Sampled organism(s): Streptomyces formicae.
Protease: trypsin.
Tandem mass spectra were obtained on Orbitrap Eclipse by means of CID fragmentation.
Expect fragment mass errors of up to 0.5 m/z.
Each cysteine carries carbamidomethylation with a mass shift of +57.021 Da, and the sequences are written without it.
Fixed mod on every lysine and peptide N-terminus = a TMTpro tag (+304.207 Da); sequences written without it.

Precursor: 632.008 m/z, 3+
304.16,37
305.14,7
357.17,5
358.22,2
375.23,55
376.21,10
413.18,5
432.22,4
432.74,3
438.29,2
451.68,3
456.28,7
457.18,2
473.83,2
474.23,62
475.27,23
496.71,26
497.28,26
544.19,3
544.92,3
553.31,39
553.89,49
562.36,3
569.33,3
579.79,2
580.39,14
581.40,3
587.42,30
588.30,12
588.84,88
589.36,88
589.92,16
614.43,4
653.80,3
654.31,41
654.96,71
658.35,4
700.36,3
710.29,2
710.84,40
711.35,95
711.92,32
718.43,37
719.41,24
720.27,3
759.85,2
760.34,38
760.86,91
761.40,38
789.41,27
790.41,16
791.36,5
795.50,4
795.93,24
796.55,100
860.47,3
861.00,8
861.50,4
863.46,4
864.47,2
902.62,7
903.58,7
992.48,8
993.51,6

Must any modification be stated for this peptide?
No, nothing to report.

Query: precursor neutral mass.
Applying (m/z − 1.00728) × 3 yields 1893.002 Da.

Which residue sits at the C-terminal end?
The residue is arginine (R).

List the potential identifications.
* STSPWEIAMLVAER - 99%

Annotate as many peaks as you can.
y2 +ER = 304.16, y3 +A = 375.23, y4 +V = 474.23, y5 +L = 587.42, y6 +M = 718.43, y7 +A = 789.41, y8 +I = 902.62, y8++ = 451.68, b3 +STS = 580.39, b5 +PW = 863.46, b6 +E = 992.48, b6++ = 496.71, b7++ +I = 553.31, b8++ +A = 588.84, b9++ +M = 654.31, b10++ +L = 711.35, b11++ +V = 760.86, b12++ +A = 795.93, b13++ +E = 860.47, y3-H2O = 357.17, y4-H2O = 456.28, y5-H2O = 569.33, y6-H2O = 700.36, b3-H2O = 562.36, y3 isotope = 376.21, y4-H2O isotope = 457.18, b3 isotope = 581.40, y5 isotope = 588.30, y7 isotope = 790.41, b5 isotope = 864.47, b6 isotope = 993.51

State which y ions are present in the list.
y2, y3, y4, y5, y6, y7 and y8.

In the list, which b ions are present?
b3, b5, b6, b7, b8, b9, b10, b11, b12 and b13.